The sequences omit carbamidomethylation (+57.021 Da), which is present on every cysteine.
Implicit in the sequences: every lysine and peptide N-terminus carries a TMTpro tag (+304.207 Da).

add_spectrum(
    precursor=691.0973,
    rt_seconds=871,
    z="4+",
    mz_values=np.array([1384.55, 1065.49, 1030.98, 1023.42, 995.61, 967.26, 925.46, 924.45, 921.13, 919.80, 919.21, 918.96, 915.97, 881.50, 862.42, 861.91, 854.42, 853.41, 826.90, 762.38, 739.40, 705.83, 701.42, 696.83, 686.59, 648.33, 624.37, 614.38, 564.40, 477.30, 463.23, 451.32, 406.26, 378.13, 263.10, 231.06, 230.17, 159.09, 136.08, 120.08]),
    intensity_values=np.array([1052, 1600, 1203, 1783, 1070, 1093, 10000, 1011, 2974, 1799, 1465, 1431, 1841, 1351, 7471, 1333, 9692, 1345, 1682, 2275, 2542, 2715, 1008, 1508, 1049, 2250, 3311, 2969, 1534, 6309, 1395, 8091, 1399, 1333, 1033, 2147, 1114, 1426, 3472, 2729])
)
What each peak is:
m/z 451.32: y1
m/z 614.38: y2
m/z 701.42: y3
m/z 648.33: y8++
m/z 705.83: y9++
m/z 762.38: y10++
m/z 826.90: y11++
m/z 862.42: y12++
m/z 918.96: y13++
m/z 406.26: b1
m/z 477.30: b2
m/z 624.37: b3
m/z 739.40: b4
m/z 854.42: b5
m/z 925.46: b6
m/z 696.83: y9-H2O++
m/z 853.41: y12-H2O++
m/z 686.59: precursor-H2O++++
m/z 921.13: precursor+++
m/z 231.06: DD internal
m/z 263.10: FD internal
m/z 378.13: FDD internal
m/z 120.08: imm(F)
m/z 136.08: imm(Y)
Leading candidate: TAFDDAIAELDTLNEDSYK, carrying a sodium ion in place of a proton (+21.982 Da) at an undetermined site, probability 90%
Taxon: Homo sapiens

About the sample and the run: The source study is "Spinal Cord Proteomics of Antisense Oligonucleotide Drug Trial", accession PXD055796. Material from Homo sapiens was analysed. Sample details: run type: fraction series; material: spinal cord tissue; extract: high-pH reversed-phase peptide fraction; fraction: 55. For digestion, trypsin was used. Run on Orbitrap Astral, fragmented with HCD.